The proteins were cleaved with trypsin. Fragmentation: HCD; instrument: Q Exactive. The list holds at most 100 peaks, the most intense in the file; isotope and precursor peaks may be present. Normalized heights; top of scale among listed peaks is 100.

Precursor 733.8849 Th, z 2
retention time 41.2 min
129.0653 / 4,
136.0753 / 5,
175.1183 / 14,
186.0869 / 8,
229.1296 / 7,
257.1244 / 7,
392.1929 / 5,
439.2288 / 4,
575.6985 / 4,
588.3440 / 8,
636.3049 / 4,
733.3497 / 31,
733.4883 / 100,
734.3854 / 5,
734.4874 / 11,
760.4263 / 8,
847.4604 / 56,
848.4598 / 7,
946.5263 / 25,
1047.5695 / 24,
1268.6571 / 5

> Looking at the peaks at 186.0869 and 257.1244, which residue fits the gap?
The gap comes to 71.0375. The residue that fits is alanine (A), residue mass 71.0371.

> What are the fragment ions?
847.4604 (y9), 946.5263 (y10), 1047.5695 (y11), 175.1183 (y1), 186.0869 (b3), 760.4263 (y8), 588.3440 (y6), 229.1296 (a4), 257.1244 (b4), 848.4598 (y9 13C), 136.0753 (Y immonium), 129.0653 (b2)

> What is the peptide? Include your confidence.
AGGAYTVSTAAAATVR, probability 99%

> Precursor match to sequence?
m/z (calc) = 733.8835; error = +1.9 ppm.

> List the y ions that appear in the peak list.
y1, y6, y8, y9, y10 and y11.